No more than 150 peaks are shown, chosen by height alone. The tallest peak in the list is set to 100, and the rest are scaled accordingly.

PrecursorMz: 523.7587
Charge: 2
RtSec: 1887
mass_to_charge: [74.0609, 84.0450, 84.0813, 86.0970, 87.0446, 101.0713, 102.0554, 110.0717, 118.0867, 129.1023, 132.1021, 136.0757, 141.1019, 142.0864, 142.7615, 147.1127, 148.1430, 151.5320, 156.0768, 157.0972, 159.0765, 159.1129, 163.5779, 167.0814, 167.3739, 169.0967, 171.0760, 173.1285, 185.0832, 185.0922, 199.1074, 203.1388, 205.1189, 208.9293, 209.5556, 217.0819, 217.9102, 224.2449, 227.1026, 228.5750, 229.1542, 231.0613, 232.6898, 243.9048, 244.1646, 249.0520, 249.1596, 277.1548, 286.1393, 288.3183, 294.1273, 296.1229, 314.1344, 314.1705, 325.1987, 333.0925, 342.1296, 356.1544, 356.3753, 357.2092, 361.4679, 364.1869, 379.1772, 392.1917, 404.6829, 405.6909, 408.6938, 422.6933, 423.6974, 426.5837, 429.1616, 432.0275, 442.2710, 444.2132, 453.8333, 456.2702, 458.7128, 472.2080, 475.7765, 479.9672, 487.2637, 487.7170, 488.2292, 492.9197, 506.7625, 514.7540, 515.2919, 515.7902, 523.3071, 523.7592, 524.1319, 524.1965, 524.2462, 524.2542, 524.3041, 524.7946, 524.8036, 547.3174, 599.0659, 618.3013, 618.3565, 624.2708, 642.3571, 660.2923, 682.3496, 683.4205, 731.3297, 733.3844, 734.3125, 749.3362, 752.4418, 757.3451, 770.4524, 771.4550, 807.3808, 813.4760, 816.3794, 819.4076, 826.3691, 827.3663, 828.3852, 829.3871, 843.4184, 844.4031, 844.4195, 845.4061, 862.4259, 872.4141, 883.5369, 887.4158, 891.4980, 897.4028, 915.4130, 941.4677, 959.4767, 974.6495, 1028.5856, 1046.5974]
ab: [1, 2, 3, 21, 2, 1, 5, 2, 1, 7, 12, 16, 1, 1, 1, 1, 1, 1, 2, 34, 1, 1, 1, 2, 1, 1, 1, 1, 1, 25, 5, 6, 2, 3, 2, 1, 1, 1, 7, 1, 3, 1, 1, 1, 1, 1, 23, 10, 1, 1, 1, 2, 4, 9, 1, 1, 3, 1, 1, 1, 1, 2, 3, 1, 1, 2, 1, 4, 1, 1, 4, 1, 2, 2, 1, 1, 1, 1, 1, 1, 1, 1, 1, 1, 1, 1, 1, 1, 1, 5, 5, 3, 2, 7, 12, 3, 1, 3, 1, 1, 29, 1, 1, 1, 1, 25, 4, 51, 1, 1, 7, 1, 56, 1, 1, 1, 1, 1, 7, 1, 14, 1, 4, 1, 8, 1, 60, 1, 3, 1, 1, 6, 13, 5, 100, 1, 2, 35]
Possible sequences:
1. SPEDARTSAL: 99%
Formula: C42H71N13O18 | Calculated monoisotopic mass: 1045.5040 Da | Mass error: -1.1 ppm | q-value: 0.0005 | From protein: Ceramide-1-phosphate transfer protein (CPTP, Q5TA50) | Measured neutral mass: 1045.503 Da | Residues the ladder does not order: R6-T7
Peak identities: y1 = 132.10, y2 = 203.14, y5 = 547.32, y6 = 618.36, y7 = 733.38, y8 = 862.43, y9 = 959.48, b2 = 185.09, b3 = 314.13, b4 = 429.16, b7 = 757.35, b7++ = 379.18, b8++ = 422.69, b9 = 915.41, y8-H2O = 844.42, y9-H2O = 941.47, b2-H2O = 167.08, b3-H2O = 296.12, b8-H2O = 826.37, b9-H2O = 897.40, a2 = 157.10, a3 = 286.14, a9 = 887.42, p-H2O++ = 514.75, p++ = 523.76, internal SA = 159.08, internal PE-CO = 199.11, internal PE = 227.10, internal PED = 342.13, immonium T = 74.06, immonium E-H2O = 84.05, immonium L/I = 86.10, immonium E = 102.06, b8-H2O isotope = 827.37

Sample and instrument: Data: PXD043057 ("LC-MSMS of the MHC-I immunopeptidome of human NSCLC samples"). Species sampled: Homo sapiens. Conditions of this sample: material: lung tumor tissue; clinical group: non-small cell lung carcinoma; extract: MHC class I immunoprecipitation (W6/32), eluted peptides. Measurement was carried out with no protease digestion. The instrument used was orbitrap.